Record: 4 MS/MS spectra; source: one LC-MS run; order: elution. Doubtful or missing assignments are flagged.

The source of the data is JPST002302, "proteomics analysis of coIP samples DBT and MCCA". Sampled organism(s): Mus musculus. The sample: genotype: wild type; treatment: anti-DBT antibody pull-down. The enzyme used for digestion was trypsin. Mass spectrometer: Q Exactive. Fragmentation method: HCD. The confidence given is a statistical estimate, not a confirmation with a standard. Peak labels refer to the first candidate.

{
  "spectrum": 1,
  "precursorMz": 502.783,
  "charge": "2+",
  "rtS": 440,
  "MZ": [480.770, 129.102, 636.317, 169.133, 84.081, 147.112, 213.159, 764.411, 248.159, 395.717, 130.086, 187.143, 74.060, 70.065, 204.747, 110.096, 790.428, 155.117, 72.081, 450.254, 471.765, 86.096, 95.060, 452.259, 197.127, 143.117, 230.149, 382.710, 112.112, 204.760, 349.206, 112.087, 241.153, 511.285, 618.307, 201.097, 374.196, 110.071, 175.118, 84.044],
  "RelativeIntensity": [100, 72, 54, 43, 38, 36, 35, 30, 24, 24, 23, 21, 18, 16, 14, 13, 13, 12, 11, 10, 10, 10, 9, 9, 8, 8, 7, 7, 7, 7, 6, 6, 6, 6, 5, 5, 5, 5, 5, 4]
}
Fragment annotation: 74.06 = immonium T; 84.04 = immonium E-H2O; 84.08 = immonium K-NH3; 86.10 = immonium L/I; 129.10 = y1-H2O; 130.09 = y1-NH3; 147.11 = y1; 213.16 = a2; 230.15 = y2-H2O; 241.15 = b2; 248.16 = y2; 349.21 = y3; 374.20 = y7-NH3++; 382.71 = y7++; 450.25 = y4; 618.31 = y6-H2O; 636.32 = y6; 764.41 = y7
Proposed sequence: [Delta:H(2)C(2)]-TLKGETTTK, 0.85
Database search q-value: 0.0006; Neutral mass: 1003.551 Da

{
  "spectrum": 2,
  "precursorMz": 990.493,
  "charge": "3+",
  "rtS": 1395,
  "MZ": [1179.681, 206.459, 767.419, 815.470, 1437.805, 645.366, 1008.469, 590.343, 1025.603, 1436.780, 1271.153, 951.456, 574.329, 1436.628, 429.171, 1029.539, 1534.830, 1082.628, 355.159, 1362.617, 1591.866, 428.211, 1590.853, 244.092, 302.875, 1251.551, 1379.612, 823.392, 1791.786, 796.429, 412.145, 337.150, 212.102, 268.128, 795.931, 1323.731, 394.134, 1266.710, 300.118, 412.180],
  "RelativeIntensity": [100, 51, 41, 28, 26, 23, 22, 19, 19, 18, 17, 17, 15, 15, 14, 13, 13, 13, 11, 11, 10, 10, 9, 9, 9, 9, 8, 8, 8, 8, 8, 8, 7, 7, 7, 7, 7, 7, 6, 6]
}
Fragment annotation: 244.09 = b3; 268.13 = internal GPP[Oxidation]; 300.12 = internal P[Oxidation]GE; 355.16 = internal PP[Oxidation]GS; 412.15 = b5-NH3; 412.18 = internal P[Oxidation]GSPG; 428.21 = internal P[Oxidation]GEK; 429.17 = b5; 574.33 = y6; 590.34 = y13++; 645.37 = y7; 767.42 = y17++; 795.93 = y18++; 796.43 = y18++ 13C; 815.47 = y9; 1025.60 = y11; 1082.63 = y12; 1179.68 = y13; 1251.55 = b14; 1266.71 = y14; 1271.15 = y28++; 1323.73 = y15; 1379.61 = b15; 1436.63 = b16; 1436.78 = y16; 1590.85 = y18; 1591.87 = y18 13C
Proposed sequence: GDAGQP[Oxidation]GEKGPP[Oxidation]GAQGPP[Oxidation]GSPGPLGIAGLTGAR, 0.35
Neutral mass: 2968.457 Da

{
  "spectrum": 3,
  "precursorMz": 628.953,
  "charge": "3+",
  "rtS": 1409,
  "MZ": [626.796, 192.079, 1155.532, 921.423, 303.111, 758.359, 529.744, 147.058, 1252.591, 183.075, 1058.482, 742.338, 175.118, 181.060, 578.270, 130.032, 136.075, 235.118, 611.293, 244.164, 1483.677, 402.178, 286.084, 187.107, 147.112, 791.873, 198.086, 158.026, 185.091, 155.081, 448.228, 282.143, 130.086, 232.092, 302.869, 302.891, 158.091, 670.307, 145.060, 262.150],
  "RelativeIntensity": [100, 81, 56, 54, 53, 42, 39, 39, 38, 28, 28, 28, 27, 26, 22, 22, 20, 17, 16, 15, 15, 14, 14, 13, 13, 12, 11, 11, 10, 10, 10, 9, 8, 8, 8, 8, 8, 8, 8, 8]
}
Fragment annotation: 136.08 = immonium Y; 145.06 = internal SG; 147.06 = a1; 158.09 = y1-NH3; 175.12 = y1; 185.09 = internal SP; 187.11 = internal VS; 232.09 = internal SGS; 235.12 = internal PH; 262.15 = y2; 282.14 = internal SPP; 286.08 = b2-NH3; 303.11 = b2; 402.18 = b3; 448.23 = y3; 529.74 = y7++; 578.27 = y8++; 611.29 = y4; 626.80 = y9++; 670.31 = y10++; 742.34 = y12++; 758.36 = y5; 791.87 = y13++; 921.42 = y6; 1058.48 = y7; 1155.53 = y8; 1252.59 = y9; 1483.68 = y12
Proposed sequence: C[Propionamide]QVSGSPPHYFYWSR, 0.75
Neutral mass: 1883.837 Da

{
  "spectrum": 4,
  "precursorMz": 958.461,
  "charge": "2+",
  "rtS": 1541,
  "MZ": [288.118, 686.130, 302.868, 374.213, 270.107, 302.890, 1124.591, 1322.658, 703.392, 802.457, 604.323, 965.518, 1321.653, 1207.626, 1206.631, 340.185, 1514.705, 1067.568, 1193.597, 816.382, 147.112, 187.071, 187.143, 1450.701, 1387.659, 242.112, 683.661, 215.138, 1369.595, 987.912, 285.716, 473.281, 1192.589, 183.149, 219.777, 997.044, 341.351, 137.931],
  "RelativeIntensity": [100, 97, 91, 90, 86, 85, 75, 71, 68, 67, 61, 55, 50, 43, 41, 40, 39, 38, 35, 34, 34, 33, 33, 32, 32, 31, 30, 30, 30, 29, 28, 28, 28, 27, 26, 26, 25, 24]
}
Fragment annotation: 187.07 = b2; 270.11 = b3-H2O; 288.12 = b3; 374.21 = y4; 473.28 = y5; 604.32 = y6; 703.39 = y7; 802.46 = y8; 965.52 = y9; 1206.63 = y12-CH4SO; 1207.63 = y12-CH4SO 13C; 1321.65 = y13-CH4SO; 1322.66 = y13-CH4SO 13C
Proposed sequence: DATLQDM[Oxidation]GTYVVMVGAAR at M+2, 0.85
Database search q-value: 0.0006; Neutral mass: 1914.907 Da (M+2 peak)